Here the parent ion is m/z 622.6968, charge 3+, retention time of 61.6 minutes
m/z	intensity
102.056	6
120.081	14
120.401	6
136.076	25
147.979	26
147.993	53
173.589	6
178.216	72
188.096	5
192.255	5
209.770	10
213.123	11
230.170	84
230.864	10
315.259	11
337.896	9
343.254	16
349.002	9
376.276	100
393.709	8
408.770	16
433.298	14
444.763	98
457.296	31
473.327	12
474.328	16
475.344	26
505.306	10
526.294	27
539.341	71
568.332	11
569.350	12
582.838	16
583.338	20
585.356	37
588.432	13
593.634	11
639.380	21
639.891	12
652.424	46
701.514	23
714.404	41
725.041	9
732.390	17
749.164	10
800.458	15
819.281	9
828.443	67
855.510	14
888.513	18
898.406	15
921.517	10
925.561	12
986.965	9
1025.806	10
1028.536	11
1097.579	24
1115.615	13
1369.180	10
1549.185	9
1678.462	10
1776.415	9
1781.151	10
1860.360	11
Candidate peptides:
  (tmt)-LNQENLSSVLYK(tmt) (99%)
Theoretical neutral mass: 1865.0664 Da
Explained intensity: 42%
Cleavages seen: 9 of 11
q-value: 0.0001
Protein: Nebulin (Neb, A0A571BF58)
Residues: 7120-7131
Precursor neutral mass: 1865.069 Da
Order taken from the database: S7-V9
Ion assignments: 102.056 is Imm-E, 136.076 is Imm-Y, 230.170 is intact tag, 315.259 is a1+, 343.254 is b1+, 376.276 is y1+, 457.296 is b2+, 539.341 is y2+, 568.332 is b3-NH3+, 585.356 is b3+, 652.424 is y3+, 714.404 is b4+, 828.443 is b5+, 925.561 is y6+, 1097.579 is b8-H2O+

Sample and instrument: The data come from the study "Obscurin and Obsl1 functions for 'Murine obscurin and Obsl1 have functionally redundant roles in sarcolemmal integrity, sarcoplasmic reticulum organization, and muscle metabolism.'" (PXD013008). The biological source of the sample is Mus musculus. Recorded for this sample: run type: fraction series; material: tibialis anterior muscle. Cleavage enzyme: trypsin. Instrument: LTQ Orbitrap Elite (fragmentation by HCD).